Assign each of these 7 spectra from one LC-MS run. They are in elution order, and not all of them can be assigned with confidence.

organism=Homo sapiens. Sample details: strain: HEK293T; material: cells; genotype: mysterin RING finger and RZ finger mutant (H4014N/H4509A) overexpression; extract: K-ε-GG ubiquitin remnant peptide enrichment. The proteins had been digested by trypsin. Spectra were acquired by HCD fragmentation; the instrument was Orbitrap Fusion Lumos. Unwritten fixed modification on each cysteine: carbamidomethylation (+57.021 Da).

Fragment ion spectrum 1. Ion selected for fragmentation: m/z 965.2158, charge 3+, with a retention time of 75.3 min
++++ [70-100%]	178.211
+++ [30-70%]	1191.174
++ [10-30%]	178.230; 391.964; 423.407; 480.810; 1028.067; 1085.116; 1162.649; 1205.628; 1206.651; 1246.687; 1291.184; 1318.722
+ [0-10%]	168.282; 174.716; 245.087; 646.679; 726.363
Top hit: no peptide assigned

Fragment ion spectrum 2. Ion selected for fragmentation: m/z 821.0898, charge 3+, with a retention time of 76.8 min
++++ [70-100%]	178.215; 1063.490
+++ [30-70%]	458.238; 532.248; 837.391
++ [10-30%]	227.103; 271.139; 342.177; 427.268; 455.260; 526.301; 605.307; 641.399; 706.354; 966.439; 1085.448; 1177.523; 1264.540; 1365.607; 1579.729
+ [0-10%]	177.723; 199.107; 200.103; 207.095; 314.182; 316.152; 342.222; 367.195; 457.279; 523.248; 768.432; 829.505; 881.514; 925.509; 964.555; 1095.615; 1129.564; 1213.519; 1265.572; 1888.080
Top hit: not identified

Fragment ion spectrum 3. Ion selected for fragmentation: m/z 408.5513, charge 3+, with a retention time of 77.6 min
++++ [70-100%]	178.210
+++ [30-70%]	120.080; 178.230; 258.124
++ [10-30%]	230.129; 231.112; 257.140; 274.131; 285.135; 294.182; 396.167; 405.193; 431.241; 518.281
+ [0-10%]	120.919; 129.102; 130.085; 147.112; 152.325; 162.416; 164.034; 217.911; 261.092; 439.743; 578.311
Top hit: no confident match

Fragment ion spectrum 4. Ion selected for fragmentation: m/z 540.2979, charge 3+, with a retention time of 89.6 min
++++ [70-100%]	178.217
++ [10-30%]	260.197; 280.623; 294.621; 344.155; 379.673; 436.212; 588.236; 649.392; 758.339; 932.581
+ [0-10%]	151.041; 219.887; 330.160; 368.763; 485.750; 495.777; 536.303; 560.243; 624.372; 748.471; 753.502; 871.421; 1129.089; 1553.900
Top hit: no confident match

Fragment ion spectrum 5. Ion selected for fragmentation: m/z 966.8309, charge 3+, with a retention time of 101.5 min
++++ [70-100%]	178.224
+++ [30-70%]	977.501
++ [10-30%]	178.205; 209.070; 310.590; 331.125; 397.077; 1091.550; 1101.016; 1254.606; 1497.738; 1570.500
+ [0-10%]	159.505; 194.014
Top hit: SLNQSLAEWK[+114.0429]LFIYNPTTGEFLGR (tentative)
Labelled peaks: 977.501 -> y9, 1091.550 -> y10, 1254.606 -> y11, 1497.738 -> y13-NH3

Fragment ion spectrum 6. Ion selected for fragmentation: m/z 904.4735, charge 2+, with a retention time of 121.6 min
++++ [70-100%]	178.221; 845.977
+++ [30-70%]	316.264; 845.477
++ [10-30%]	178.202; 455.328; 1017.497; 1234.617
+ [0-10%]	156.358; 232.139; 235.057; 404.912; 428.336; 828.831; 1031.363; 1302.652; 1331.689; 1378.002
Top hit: not identified

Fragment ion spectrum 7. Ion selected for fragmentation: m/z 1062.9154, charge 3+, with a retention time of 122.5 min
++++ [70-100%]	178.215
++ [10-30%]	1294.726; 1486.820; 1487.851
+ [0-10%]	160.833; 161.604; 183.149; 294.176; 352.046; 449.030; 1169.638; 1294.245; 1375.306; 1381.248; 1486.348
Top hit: unassigned